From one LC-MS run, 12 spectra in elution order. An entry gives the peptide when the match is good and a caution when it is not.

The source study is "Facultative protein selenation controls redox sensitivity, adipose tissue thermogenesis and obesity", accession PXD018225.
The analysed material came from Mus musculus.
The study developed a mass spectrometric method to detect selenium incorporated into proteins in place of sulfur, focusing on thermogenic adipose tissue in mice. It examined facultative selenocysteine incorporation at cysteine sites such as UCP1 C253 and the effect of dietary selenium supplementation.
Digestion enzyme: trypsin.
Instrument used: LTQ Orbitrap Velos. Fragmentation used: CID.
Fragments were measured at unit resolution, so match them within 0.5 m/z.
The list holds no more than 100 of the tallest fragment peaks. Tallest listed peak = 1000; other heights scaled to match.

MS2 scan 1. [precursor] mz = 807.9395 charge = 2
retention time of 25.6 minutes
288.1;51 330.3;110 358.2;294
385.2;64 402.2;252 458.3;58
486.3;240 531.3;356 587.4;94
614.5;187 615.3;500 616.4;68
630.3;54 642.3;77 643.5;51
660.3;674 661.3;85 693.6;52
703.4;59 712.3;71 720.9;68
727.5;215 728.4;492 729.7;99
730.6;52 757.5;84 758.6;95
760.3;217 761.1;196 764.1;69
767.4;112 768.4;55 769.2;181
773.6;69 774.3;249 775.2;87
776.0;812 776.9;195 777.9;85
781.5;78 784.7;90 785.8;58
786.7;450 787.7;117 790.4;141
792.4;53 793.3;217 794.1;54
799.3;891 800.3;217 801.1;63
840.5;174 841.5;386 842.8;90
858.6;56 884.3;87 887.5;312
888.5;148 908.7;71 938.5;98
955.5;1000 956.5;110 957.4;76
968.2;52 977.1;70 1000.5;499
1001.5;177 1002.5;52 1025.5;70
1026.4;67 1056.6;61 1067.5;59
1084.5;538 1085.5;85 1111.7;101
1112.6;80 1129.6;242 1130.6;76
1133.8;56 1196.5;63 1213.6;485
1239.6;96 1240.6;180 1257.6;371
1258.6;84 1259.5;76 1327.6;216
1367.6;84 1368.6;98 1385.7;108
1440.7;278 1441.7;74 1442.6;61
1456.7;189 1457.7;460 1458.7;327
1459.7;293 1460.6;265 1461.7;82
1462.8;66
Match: [+229.1629]-QQQ[+0.9840]LLNEENLR - favoured or [+229.1629]-QQQLLN[+0.9840]EENLR - outside chance
Fragment matches for the first candidate: y2 at 288.1, a1 at 330.3, b1 at 358.2, y3-NH3 at 385.2, y3 at 402.2, a2 at 458.3, b2 at 486.3, y4 at 531.3, a3 at 587.4, b3 at 615.3, b3 isotope at 616.4, y5-H2O at 642.3, y5 at 660.3, y5 isotope at 661.3, b4 at 728.4, y6 at 774.3, y6 isotope at 775.2, precursor-H2O^2 at 799.3, b5 at 841.5, y7 at 887.5, y7 isotope at 888.5, b6-NH3 at 938.5, b6 at 955.5, b6 isotope at 956.5, y8 at 1000.5, y8 isotope at 1001.5, a7 at 1056.6, b7-NH3 at 1067.5, b7 at 1084.5, b7 isotope at 1085.5, y9 at 1129.6, y9 isotope at 1130.6, b8-NH3 at 1196.5, b8 at 1213.6, y10-H2O at 1239.6, y10-NH3 at 1240.6, y10 at 1257.6, y10 isotope at 1258.6, b9 at 1327.6, b10 at 1440.7, b10 isotope at 1441.7

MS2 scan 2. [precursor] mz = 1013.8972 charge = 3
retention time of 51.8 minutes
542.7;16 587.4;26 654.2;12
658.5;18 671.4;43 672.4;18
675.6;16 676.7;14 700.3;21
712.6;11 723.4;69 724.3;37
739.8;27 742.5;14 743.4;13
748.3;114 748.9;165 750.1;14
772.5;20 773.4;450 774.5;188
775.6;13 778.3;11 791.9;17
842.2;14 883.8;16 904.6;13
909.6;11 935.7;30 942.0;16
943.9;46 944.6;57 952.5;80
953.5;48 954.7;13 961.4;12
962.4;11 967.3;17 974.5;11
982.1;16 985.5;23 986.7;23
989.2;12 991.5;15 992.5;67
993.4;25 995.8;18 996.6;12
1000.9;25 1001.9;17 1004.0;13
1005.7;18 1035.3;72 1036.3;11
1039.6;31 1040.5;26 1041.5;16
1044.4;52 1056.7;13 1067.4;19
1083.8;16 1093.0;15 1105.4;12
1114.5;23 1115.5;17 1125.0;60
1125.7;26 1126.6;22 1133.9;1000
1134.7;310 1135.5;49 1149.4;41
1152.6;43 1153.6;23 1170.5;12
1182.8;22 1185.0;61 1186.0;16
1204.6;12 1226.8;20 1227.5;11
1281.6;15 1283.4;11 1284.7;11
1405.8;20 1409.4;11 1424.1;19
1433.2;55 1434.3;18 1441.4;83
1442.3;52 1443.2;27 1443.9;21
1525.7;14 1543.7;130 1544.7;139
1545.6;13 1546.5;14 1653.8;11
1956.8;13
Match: [+229.1629]-K[+229.1629]ADGPRPSLDYVELSPLAPSSPQR via the M+1 peak - secure
Fragment matches: b1 at 587.4, y6 at 671.4, y6 isotope at 672.4, b10^2 at 748.3, b3 at 773.4, b3 isotope at 774.5, b13^2 at 943.9, y9 at 952.5, y9 isotope at 953.5, y10 at 1039.6, y10 isotope at 1040.5, y21^2 at 1133.9, b17^2 at 1149.4, y11 at 1152.6, y11 isotope at 1153.6, y23^2 at 1226.8, b23^2 at 1433.2, y14 at 1543.7, y14 isotope at 1544.7

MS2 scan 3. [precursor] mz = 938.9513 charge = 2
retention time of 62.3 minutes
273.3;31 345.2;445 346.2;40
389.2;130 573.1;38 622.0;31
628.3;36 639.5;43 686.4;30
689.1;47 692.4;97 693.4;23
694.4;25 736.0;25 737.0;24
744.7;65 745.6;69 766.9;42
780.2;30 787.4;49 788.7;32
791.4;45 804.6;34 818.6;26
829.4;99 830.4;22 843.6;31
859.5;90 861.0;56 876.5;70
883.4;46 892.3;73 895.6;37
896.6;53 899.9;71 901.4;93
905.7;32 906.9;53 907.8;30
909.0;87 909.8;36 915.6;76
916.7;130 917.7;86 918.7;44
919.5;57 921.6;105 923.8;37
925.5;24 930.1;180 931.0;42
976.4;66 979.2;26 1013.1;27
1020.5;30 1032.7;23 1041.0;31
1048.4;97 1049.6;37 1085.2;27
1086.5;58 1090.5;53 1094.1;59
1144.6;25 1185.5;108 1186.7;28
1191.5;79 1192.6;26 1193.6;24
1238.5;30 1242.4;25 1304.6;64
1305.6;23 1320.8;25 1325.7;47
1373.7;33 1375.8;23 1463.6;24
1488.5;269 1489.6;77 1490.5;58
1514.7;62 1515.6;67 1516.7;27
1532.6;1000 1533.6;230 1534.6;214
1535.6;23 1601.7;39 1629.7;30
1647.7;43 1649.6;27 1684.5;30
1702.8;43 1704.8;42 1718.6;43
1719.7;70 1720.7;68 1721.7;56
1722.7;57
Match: [+229.1629]-N[+0.9840]C[+125.0477]LTNFHGMDLTR - secure
Fragment matches: b1 at 345.2, y3 at 389.2, b2 at 573.1, b3 at 686.4, y6 at 692.4, y6 isotope at 693.4, b4 at 787.4, y7 at 829.4, y7 isotope at 830.4, b5-H2O at 883.4, b5 at 901.4, precursor-H2O^2 at 930.1, y8 at 976.4, a6 at 1020.5, b6 at 1048.4, b6 isotope at 1049.6, y9 at 1090.5, b7 at 1185.5, y10 at 1191.5, y10 isotope at 1192.6, y11 at 1304.6, y11 isotope at 1305.6, b9 at 1373.7, b10 at 1488.5, b10 isotope at 1489.6, y12-H2O at 1514.7, y12 at 1532.6, y12 isotope at 1533.6, b11 at 1601.7, b12 at 1702.8

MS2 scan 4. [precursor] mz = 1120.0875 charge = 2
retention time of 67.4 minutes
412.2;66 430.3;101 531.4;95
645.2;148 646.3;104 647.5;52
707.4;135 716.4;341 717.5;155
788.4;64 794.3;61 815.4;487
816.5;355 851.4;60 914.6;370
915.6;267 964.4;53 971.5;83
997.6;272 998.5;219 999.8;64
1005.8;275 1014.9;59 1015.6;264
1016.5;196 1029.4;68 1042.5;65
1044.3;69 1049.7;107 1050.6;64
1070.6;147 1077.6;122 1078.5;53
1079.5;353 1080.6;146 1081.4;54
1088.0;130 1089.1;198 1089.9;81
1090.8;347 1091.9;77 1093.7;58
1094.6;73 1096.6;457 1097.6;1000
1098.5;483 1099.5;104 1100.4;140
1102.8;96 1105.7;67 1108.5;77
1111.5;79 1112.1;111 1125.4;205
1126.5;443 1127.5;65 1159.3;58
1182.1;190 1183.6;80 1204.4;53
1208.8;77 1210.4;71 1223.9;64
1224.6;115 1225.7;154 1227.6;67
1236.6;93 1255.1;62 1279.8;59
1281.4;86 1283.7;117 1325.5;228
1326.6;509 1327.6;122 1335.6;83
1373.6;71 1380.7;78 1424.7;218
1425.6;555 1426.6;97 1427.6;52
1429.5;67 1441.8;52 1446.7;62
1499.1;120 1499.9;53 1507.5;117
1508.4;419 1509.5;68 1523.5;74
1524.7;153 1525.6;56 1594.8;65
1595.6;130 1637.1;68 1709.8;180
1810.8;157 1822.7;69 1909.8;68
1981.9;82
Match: [+229.1629]-TVTNAVVTVPAYFNDS[+27.9949]QR - favoured
Fragment matches: b2-H2O at 412.2, b2 at 430.3, b3 at 531.4, b4 at 645.2, b5 at 716.4, b5 isotope at 717.5, y6 at 794.3, b6 at 815.4, b7 at 914.6, b7 isotope at 915.6, b8-H2O at 997.6, b8 at 1015.6, b8 isotope at 1016.5, b9-H2O at 1096.6, b9-NH3 at 1097.6, b9-NH3 isotope at 1098.5, y9-NH3 at 1108.5, y9 at 1125.4, y10 at 1224.6, y11 at 1325.5, y12 at 1424.7, y14 at 1594.8

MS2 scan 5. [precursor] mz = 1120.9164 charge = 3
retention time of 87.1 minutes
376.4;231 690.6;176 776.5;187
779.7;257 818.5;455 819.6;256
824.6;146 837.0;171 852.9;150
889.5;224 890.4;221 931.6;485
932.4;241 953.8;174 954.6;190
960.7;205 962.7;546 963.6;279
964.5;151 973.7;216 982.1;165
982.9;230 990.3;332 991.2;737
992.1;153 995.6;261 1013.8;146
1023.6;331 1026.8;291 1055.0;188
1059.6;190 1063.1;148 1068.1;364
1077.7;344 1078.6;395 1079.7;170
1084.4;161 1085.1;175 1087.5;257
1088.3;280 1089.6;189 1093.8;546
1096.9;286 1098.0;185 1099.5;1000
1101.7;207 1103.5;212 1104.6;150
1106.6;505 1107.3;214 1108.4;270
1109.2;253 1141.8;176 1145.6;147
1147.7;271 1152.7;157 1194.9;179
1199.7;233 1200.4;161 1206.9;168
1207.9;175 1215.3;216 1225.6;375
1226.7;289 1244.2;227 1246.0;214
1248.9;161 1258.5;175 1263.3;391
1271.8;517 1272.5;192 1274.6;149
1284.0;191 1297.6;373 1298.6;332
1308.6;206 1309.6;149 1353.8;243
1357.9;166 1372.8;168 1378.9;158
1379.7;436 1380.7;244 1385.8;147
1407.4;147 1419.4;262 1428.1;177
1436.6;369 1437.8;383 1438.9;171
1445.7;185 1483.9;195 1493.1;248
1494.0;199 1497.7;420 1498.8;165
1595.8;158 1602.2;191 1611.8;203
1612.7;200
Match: [+229.1629]-HVGPGVLSM[+15.9949]ANAGPNTN[+0.9840]GSQFFIC[+125.0477]TIK[+229.1629] - uncertain or [+229.1629]-HVGPGVLSM[+15.9949]AN[+0.9840]AGPNTNGSQFFIC[+125.0477]TIK[+229.1629] - outside chance or [+229.1629]-HVGPGVLSM[+15.9949]ANAGPNTNGSQFFIC[+125.0477]TIK[+229.1629] via the M+1 peak - outside chance
Fragment matches for the first candidate: y1 at 376.4, b12^2 at 690.6, b6 at 776.5, y4 at 818.5, y4 isotope at 819.6, b15^2 at 824.6, b7 at 889.5, y5 at 931.6, y15^2 at 991.2, b19-H2O^2 at 995.6, y6 at 1078.6, y6 isotope at 1079.7, y17^2 at 1084.4, y7 at 1225.6, y7 isotope at 1226.7, b23-H2O^2 at 1263.3, b11 at 1308.6, b11 isotope at 1309.6, y8 at 1353.8, b12 at 1379.7, b12 isotope at 1380.7, b25^2 at 1436.6, y10 or y26^2 at 1497.7, y11-NH3 at 1595.8

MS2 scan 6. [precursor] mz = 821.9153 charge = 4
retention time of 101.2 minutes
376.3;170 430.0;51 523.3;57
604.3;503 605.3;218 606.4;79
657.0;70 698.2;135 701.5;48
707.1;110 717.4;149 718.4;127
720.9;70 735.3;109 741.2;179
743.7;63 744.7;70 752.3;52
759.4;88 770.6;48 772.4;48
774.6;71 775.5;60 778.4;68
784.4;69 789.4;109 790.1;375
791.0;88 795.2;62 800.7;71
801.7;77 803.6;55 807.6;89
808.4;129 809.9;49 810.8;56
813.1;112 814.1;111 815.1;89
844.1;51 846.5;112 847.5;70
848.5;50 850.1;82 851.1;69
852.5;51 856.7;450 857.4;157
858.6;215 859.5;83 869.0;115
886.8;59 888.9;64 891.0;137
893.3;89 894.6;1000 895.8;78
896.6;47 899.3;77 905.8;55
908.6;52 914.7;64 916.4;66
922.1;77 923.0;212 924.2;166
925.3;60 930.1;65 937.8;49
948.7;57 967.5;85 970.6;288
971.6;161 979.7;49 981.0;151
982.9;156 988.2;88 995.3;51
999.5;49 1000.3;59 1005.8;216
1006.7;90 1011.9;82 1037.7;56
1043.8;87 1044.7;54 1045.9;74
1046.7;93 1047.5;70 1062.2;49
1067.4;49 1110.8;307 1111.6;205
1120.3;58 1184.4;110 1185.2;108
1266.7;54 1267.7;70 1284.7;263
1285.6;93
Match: [+229.1629]-SSAAQAIHPGYGFLSENMEFAELC[+125.0477]K[+229.1629] via the M+1 peak - probable or [+229.1629]-SSAAQAIHPGYGFLSEN[+0.9840]MEFAELC[+125.0477]K[+229.1629] - outside chance
Fragment matches for the first candidate: y1 at 376.3, y2 at 604.3, y2 isotope at 605.3, y3 at 717.4, y4 at 846.5, y4 isotope at 847.5, b15-H2O^2 at 850.1, b7 at 858.6, b7 isotope at 859.5, a8 at 967.5, b17^2 at 981.0, b19^2 at 1110.8, b20^2 at 1184.4

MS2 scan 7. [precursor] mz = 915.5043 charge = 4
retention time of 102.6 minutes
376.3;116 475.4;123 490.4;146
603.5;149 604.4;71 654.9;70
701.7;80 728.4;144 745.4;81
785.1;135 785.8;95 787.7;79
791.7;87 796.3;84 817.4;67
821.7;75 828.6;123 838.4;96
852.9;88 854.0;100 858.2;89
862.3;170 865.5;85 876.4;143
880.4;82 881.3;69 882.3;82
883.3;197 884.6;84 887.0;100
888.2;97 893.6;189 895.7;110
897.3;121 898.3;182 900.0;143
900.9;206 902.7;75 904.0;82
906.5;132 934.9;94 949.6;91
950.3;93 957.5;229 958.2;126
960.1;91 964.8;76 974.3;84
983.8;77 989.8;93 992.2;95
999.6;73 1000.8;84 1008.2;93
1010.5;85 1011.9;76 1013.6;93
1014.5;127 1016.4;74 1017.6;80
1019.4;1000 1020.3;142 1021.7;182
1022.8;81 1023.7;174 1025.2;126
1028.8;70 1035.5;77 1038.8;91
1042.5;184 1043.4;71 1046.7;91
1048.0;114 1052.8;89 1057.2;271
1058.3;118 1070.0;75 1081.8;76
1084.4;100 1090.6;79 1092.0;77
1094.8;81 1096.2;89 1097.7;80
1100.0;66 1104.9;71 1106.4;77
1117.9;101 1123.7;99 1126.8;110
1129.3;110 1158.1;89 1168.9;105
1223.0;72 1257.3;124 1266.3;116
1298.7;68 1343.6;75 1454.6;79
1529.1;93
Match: [+229.1629]-RTVPPAVTGVTFLSGGQSEEEASINLN[+0.9840]AINK[+229.1629] - uncertain or [+229.1629]-RTVPPAVTGVTFLSGGQSEEEASIN[+0.9840]LNAINK[+229.1629] - outside chance or [+229.1629]-RTVPPAVTGVTFLSGGQSEEEASINLNAINK[+229.1629] via the M+1 peak - outside chance
Fragment matches for the first candidate: y1 at 376.3, y2 at 490.4, y3 at 603.5, b11^2 at 654.9, b12^2 at 728.4, b13^2 at 785.1, b14^2 at 828.6, y6-H2O at 884.6, y6 at 902.7, b17^2 at 949.6, y16^2 at 974.3, y7-NH3 at 999.6, y7 at 1016.4, b9-H2O at 1090.6

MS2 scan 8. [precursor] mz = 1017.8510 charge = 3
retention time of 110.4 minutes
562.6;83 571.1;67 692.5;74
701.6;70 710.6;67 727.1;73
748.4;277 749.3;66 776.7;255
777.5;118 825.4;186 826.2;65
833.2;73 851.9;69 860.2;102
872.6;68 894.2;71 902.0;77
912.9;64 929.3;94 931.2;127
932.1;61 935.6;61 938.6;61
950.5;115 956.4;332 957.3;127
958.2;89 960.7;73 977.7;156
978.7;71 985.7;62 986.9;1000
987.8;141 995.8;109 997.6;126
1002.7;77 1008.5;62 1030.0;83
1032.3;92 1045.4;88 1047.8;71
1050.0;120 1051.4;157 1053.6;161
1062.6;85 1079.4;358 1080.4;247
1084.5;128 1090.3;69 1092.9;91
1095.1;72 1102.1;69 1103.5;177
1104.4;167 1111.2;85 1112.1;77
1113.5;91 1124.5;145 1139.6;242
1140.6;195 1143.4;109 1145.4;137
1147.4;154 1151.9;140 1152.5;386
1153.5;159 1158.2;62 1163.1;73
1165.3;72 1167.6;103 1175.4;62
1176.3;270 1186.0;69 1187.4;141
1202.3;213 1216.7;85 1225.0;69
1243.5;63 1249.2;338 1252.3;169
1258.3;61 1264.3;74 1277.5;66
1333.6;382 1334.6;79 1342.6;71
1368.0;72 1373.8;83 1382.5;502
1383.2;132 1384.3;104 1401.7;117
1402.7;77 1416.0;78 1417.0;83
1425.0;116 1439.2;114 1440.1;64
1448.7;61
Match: [+229.1629]-RPLFLAPDFDRWLDESDAEMELR via the M+1 peak - secure
Fragment matches: y6 at 748.4, y6 isotope at 749.3, y13^2 at 825.4, b12^2 at 872.6, b13^2 at 929.3, y8 at 950.5, y15^2 at 956.4, b14-H2O^2 at 977.7, b14^2 at 986.9, b15^2 at 1051.4, y17^2 at 1062.6, y9 at 1079.4, y9 isotope at 1080.4, b8 at 1139.6, b8 isotope at 1140.6, b17^2 at 1152.5, b19^2 at 1252.3, y22^2 at 1333.6, b21^2 at 1382.5, b10 at 1401.7, b10 isotope at 1402.7, b22^2 at 1439.2

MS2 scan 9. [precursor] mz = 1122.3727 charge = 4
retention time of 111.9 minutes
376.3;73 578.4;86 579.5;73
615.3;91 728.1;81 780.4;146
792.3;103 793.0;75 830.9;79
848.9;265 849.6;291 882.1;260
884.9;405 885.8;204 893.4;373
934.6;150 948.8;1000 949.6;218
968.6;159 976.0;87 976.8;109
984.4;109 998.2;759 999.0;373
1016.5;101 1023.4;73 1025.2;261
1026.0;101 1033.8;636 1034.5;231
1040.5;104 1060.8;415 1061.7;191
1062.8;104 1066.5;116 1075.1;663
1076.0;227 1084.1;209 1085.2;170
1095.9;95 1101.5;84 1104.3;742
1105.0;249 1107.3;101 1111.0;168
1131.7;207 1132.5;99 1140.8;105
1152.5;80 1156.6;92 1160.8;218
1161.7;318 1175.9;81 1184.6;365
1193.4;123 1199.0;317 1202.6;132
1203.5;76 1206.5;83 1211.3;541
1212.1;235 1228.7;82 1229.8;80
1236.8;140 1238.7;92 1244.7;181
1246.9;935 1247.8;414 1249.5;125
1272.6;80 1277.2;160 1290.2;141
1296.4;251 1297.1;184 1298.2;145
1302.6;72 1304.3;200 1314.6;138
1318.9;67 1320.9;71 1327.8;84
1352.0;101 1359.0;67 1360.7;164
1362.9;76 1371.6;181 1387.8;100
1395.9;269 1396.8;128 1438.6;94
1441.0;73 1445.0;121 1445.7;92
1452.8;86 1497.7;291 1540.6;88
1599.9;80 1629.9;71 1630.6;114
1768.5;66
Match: [+229.1629]-QS[+27.9949]K[+229.1629]PVTTPEEIAQVATISANGDK[+229.1629]DIGNIISDAMK[+229.1629] - uncertain or [+229.1629]-QSK[+229.1629]PVT[+27.9949]TPEEIAQVATISANGDK[+229.1629]DIGNIISDAMK[+229.1629] - outside chance or [+229.1629]-QSK[+229.1629]PVTT[+27.9949]PEEIAQVATISANGDK[+229.1629]DIGNIISDAMK[+229.1629] - outside chance
Fragment matches for the first candidate: y1 at 376.3, y3 at 578.4, b9^2 at 728.1, y5 at 780.4, y12^2 at 882.1, b12^2 at 884.9, y6 at 893.4, b13^2 at 948.8, b14^2 at 998.2, b15^2 at 1033.8, y16^2 at 1060.8, b24^3 at 1066.5, b16^2 at 1084.1, y17^2 at 1104.3, b17-H2O^2 at 1131.7, b17^2 at 1140.8, y18^2 at 1160.8, b18^2 at 1184.6, b28^3 at 1199.0, y19^2 at 1211.3, b7 at 1228.7, b7 isotope at 1229.8, y20^2 at 1246.9, b20^2 at 1277.2, y21^2 or b21-H2O^2 at 1296.4, b22^2 at 1362.9, y23^2 at 1395.9, y24^2 at 1452.8, y27^2 at 1629.9

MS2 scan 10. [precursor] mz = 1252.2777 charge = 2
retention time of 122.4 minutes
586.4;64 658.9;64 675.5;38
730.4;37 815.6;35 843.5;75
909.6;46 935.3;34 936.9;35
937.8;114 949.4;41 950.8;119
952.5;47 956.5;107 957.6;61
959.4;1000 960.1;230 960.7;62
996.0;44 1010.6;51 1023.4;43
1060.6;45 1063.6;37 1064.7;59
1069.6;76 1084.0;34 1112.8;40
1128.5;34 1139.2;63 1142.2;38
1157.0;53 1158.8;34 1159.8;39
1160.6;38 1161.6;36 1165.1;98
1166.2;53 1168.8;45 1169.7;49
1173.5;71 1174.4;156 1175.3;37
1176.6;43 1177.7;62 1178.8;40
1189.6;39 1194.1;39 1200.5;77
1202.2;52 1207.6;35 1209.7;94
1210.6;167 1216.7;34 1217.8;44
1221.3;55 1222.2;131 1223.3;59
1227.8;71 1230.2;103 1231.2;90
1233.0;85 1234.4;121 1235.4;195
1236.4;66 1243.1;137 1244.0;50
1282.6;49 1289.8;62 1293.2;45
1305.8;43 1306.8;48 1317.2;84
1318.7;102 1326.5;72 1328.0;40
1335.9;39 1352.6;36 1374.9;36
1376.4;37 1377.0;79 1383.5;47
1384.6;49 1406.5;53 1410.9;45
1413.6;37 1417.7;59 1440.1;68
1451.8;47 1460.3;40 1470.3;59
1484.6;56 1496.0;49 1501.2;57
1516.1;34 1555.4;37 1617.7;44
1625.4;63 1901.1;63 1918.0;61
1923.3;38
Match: [+229.1629]-QLDSGLLLVTGPLVIN[+0.9840]RVPLR - favoured
Fragment matches: b3 at 586.4, b5 at 730.4, b6 at 843.5, b7 at 956.5, b7 isotope at 957.6, y18^2 at 959.4, y9-NH3 at 1063.6, b8 at 1069.6, b20^2 at 1165.1, b9 at 1168.8, y10 at 1177.7, y10 isotope at 1178.8, y11 at 1234.4, precursor-H2O^2 at 1243.1, y12-NH3 at 1318.7, y12 at 1335.9, y18-NH3 at 1901.1, y18 at 1918.0

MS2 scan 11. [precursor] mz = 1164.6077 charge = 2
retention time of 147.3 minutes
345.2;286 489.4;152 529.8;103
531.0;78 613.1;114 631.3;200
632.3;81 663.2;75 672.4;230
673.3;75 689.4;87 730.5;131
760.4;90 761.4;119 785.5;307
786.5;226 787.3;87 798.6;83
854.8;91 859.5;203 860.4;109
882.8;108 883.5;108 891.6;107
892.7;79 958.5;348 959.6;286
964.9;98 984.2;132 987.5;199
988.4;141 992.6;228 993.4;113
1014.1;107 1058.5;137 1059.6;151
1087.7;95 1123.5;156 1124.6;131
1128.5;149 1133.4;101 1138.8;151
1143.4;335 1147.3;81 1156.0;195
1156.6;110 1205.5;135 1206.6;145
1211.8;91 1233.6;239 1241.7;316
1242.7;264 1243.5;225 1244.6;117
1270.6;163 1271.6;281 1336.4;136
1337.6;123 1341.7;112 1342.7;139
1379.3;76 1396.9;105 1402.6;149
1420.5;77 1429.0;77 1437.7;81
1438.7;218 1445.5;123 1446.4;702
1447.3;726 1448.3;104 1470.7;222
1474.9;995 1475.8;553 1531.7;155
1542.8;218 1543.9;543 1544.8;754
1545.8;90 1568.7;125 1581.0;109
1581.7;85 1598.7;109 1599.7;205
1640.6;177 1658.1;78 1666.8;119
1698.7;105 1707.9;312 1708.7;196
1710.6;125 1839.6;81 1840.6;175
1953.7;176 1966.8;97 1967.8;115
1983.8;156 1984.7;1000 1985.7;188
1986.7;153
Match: [+229.1629]-N[+0.9840]ATNVEQAFMTMAAEIK[+229.1629] - favoured or [+229.1629]-NATN[+0.9840]VEQAFMTMAAEIK[+229.1629] - outside chance
Fragment matches for the first candidate: b1 at 345.2, y2 at 489.4, b4 at 631.3, b4 isotope at 632.3, y4-NH3 at 672.4, y4-NH3 isotope at 673.3, y4 at 689.4, b5 at 730.5, y5 at 760.4, b6 at 859.5, b6 isotope at 860.4, y6 at 891.6, b7 at 987.5, b7 isotope at 988.4, y7 at 992.6, y7 isotope at 993.4, b8 at 1058.5, y8 at 1123.5, y8 isotope at 1124.6, b9 at 1205.5, y9 at 1270.6, b10 at 1336.4, b10 isotope at 1337.6, y10 at 1341.7, b11-NH3 at 1420.5, b11 at 1437.7, b12 at 1568.7, y12-NH3 at 1581.7, y12 at 1598.7

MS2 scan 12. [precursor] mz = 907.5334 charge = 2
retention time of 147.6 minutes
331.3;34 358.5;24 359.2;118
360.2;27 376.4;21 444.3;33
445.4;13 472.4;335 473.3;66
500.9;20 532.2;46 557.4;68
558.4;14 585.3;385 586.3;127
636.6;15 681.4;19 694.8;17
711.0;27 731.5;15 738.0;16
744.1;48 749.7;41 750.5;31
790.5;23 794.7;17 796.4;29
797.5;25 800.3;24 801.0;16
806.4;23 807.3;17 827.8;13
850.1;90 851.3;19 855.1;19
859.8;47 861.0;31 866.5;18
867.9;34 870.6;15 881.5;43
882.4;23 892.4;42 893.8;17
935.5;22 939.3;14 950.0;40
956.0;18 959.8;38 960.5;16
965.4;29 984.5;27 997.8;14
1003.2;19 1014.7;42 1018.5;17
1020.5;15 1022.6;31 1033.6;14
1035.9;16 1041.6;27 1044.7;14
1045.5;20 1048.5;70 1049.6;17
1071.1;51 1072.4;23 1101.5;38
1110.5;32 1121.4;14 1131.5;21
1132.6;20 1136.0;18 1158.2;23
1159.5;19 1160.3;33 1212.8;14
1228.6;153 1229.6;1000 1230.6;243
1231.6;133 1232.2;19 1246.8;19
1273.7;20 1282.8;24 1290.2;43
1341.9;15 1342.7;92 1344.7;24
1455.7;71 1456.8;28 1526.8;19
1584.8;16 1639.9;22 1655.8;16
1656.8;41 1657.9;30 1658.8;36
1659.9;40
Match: [+229.1629]-ELIPNIPFQ[+0.9840]MLLR - favoured or [+229.1629]-ELIPN[+0.9840]IPFQMLLR - outside chance
Fragment matches for the first candidate: b1 at 359.2, b1 isotope at 360.2, a2 at 444.3, b2 at 472.4, b2 isotope at 473.3, y4 at 532.2, a3 at 557.4, b3 at 585.3, b3 isotope at 586.3, b5 at 796.4, a6 at 881.5, y10 at 1229.6, y10 isotope at 1230.6, b9 at 1282.8, y11 at 1342.7, b11 at 1526.8, b12 at 1639.9